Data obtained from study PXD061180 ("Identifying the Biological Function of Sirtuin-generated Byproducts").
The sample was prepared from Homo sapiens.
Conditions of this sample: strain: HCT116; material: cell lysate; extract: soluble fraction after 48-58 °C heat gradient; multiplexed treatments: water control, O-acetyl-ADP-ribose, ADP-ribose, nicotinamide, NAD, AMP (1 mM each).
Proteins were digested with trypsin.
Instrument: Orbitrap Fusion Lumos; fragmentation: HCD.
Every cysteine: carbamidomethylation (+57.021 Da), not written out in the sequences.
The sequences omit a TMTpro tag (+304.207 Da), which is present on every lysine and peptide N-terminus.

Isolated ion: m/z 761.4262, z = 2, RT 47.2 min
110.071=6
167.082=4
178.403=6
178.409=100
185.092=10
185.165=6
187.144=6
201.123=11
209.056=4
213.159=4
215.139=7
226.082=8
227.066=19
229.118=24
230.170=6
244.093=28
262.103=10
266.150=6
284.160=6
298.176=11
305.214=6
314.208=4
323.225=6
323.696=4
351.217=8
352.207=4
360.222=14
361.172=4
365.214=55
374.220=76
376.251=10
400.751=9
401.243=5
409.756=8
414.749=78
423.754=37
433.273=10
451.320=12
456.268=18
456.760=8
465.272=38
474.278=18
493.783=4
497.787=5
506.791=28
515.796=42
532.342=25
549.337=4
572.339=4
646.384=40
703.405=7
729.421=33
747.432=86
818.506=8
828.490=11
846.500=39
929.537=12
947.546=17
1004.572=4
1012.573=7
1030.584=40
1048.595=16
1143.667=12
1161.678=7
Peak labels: 244.093 (y2-H2O) | 262.103 (y2) | 305.214 (cleaved tag) | 314.208 (internal TLV) | 361.172 (y3) | 376.251 (b1) | 433.273 (b2) | 532.342 (b3) | 646.384 (b4) | 729.421 (b5-H2O) | 747.432 (b5) | 818.506 (a6) | 828.490 (b6-H2O) | 846.500 (b6) | 929.537 (b7-H2O) | 947.546 (b7) | 1030.584 (b8-H2O) | 1048.595 (b8) | 1143.667 (b9-H2O) | 1161.678 (b9)
Best hit: AGVNTVTTLVEN
Confidence: near certain, 99%
Error: +0.5 ppm | Bond coverage: 10 of 11 | Source protein: Large ribosomal subunit protein eL8 (RPL7A, P62424) | Location: 138-149 | Protein's organism: Homo sapiens | Neutral mass: 1520.838 Da | Order not shown by the fragments: E11-N12